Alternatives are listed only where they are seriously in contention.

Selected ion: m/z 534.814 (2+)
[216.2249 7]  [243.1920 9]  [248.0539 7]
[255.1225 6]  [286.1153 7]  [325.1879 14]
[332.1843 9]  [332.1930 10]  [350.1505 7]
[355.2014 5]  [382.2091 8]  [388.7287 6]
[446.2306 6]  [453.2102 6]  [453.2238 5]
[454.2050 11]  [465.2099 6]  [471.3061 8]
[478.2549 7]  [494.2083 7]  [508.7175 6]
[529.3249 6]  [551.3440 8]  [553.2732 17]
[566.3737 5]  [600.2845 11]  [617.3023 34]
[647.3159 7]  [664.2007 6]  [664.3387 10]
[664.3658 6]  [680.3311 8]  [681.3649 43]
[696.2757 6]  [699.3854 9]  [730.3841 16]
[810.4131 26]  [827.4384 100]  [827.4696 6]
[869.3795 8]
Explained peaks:
- y3 +GKQ, 332.1930
- y4 +N, 446.2306
- y6 +NG, 617.3023
- y7 +I, 730.3841
- y8 +P, 827.4384
- b5, 566.3737
- y8-NH3, 810.4131
- b8-H2O^2+, 388.7287
- internal NGN, 286.1153
- internal PIN, 325.1879
- internal PING, 382.2091
- internal PINGNG, 553.2732
Best candidate: KLPINGNGKQ, 99%
Calculated monoisotopic mass: 1067.6087 Da | Share of listed intensity explained: 51% | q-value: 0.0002 | Neutral mass: 1067.613 Da

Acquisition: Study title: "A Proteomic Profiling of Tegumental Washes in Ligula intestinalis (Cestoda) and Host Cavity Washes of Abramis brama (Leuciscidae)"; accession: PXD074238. Conditions of this sample: extract: PBS wash with protease inhibitors. Enzymatic digestion was performed using trypsin. Instrument | timsTOF Pro.